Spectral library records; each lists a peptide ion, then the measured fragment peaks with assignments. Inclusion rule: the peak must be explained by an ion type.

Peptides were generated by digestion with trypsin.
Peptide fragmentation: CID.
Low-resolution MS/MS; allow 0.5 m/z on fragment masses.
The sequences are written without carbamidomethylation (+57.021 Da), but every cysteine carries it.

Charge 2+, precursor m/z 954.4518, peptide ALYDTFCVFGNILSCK
394.12 450 y3
791.42 687 y7
918.78 999 y15++
1037.67 407 y9
1117.60 289 b9
1197.56 326 y10
1344.64 306 y11
1514.66 401 b13
Certainty: high

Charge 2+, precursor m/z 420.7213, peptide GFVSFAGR
120.02 28 Imm-F
175.08 31 y1
177.06 182 a2
205.06 327 b2
232.11 113 y2
303.19 283 y3
304.13 480 b3
318.75 183 y6++
391.17 226 b4
392.09 47 b4 iso1
411.49 383 parent-H2O++
450.19 307 y4
451.22 92 y4 iso1
520.20 101 b5-H2O or y5-NH3
537.25 999 y5
609.26 109 b6
610.27 31 b6 iso1
636.32 624 y6
637.38 215 y6 iso1
Certainty: high